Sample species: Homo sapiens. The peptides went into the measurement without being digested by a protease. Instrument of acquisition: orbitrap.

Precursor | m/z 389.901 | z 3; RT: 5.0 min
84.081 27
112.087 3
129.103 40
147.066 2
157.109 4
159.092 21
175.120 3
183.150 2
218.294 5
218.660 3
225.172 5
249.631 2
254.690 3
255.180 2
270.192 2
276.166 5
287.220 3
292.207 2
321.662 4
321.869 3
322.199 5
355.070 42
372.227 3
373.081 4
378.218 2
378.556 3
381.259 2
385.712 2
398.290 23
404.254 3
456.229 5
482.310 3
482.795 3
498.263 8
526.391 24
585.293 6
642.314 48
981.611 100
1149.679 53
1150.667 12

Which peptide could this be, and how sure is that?
RIKKGSHRW
Match probability: 99%

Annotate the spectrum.
498.263 (y3+), 249.631 (y3++), 585.293 (y4+), 642.314 (y5+), 321.662 (y5++), 385.712 (y6++), 270.192 (b2+), 398.290 (b3+), 526.391 (b4+), 292.207 (b5++), 404.254 (b7++), 482.310 (b8++), 381.259 (b3-NH3+), 254.690 (b4-H2O++), 255.180 (b4-NH3++), 84.081 (immonium K-NH3), 112.087 (immonium R-NH3), 159.092 (immonium W)

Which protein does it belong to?
Bromodomain adjacent to zinc finger domain protein 2A (BAZ2A, Q9UIF9), residues 565 to 573.

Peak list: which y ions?
y3, y4, y5 and y6.